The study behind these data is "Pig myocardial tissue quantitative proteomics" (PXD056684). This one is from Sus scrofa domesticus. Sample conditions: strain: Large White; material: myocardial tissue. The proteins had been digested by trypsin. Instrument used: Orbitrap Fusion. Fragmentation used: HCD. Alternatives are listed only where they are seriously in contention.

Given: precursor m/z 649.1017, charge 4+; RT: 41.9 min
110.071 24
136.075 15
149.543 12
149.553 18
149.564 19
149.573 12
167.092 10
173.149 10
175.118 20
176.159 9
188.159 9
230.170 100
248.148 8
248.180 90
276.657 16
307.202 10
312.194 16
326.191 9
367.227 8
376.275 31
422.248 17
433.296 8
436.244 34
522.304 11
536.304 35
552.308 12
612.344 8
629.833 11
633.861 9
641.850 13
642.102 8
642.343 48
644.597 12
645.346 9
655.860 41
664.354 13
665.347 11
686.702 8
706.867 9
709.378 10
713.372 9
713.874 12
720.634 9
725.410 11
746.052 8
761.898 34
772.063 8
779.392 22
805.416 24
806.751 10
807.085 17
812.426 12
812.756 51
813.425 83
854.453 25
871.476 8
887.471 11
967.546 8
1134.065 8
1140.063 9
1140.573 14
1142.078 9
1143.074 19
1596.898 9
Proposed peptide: [TMT6plex]-NLREEISPDSSK[TMT6plex]NEC[Carbamidomethyl]K[TMT6plex] (99%)
Calculated monoisotopic mass: 2592.3786 Da; Precursor error: -0.3 ppm; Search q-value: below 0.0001; Measured neutral mass: 2592.378 Da; Order taken from the database: N1-R3, S11-K12
Fragment ions:
110.071 24 ?
136.075 15 ?
149.543 12 ?
149.553 18 ?
149.564 19 ?
149.573 12 ?
167.092 10 ?
173.149 10 ?
175.118 20 ?
176.159 9 ?
188.159 9 ?
230.170 100 tag ion
248.148 8 ?
248.180 90 ?
276.657 16 ?
307.202 10 b3++
312.194 16 ?
326.191 9 ?
367.227 8 ?
376.275 31 y1
422.248 17 ?
433.296 8 ?
436.244 34 b5++
522.304 11 ?
536.304 35 y2
552.308 12 ?
612.344 8 y6++
629.833 11 ?
633.861 9 ?
641.850 13 ?
642.102 8 ?
642.343 48 b9++
644.597 12 prec-H2O++++
645.346 9 ?
655.860 41 y7++
664.354 13 ?
665.347 11 y3
686.702 8 b14+++
706.867 9 ?
709.378 10 ?
713.372 9 y8++
713.874 12 y8++ iso1
720.634 9 ?
725.410 11 b4-NH3
746.052 8 ?
761.898 34 y9++
772.063 8 ?
779.392 22 y4
805.416 24 y10++
806.751 10 ?
807.085 17 ?
812.426 12 ?
812.756 51 ?
813.425 83 ?
854.453 25 b5-NH3
871.476 8 b5
887.471 11 ?
967.546 8 b6-NH3
1134.065 8 ?
1140.063 9 ?
1140.573 14 ?
1142.078 9 ?
1143.074 19 ?
1596.898 9 ?